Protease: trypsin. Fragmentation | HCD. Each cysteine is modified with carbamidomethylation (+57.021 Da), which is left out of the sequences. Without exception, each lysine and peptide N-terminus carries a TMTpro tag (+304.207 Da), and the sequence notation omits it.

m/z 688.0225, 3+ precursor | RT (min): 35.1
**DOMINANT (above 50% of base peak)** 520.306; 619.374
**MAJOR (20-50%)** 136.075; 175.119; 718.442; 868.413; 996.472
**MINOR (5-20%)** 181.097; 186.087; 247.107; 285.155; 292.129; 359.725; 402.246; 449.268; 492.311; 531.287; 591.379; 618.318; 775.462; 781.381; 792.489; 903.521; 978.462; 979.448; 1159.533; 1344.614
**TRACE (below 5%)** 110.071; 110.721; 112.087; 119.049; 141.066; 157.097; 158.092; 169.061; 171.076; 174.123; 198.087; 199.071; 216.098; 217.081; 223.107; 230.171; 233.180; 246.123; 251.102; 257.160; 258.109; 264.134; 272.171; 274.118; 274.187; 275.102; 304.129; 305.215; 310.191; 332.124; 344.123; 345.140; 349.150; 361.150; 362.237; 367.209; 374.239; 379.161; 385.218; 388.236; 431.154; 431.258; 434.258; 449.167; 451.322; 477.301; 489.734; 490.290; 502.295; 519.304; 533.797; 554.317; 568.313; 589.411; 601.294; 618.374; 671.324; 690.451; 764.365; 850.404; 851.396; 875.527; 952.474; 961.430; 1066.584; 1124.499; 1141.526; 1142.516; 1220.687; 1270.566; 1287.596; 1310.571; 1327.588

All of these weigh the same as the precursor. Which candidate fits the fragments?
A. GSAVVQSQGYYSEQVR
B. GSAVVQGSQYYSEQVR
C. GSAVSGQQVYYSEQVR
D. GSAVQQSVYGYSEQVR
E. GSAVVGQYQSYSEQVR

The answer is E.

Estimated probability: 0.99
Peaks accounted for:
- 112.087: imm. R-NH3
- 136.075: imm. Y
- 157.097: int VG
- 158.092: y1-NH3
- 175.119: y1
- 186.087: int GQ
- 198.087: int QS-H2O
- 199.071: int SE-H2O
- 216.098: int QS
- 217.081: int SE
- 223.107: int SY-CO
- 251.102: int SY
- 257.160: y2-NH3
- 258.109: int EQ
- 264.134: int QY-CO
- 274.187: y2
- 285.155: int VGQ
- 292.129: int QY
- 305.215: whole tag
- 345.140: int SEQ
- 349.150: int GQY
- 361.150: int YQS-H2O
- 362.237: b1
- 379.161: int YQS
- 385.218: y3-NH3
- 402.246: y3
- 431.258: b2-H2O
- 449.268: b2
- 489.734: y8-H2O(2+)
- 492.311: a3
- 502.295: b3-H2O
- 520.306: b3
- 531.287: y4
- 591.379: a4
- 601.294: y5-NH3
- 618.318: y5
- 619.374: b4
- 690.451: a5
- 718.442: b5
- 775.462: b6
- 781.381: y6
- 850.404: y7-H2O
- 851.396: y7-NH3
- 868.413: y7
- 875.527: a7
- 903.521: b7
- 978.462: y8-H2O
- 979.448: y8-NH3
- 996.472: y8
- 1066.584: b8
- 1141.526: y9-H2O
- 1142.516: y9-NH3
- 1159.533: y9
- 1270.566: y10-NH3
- 1287.596: y10
- 1327.588: y11-NH3
- 1344.614: y11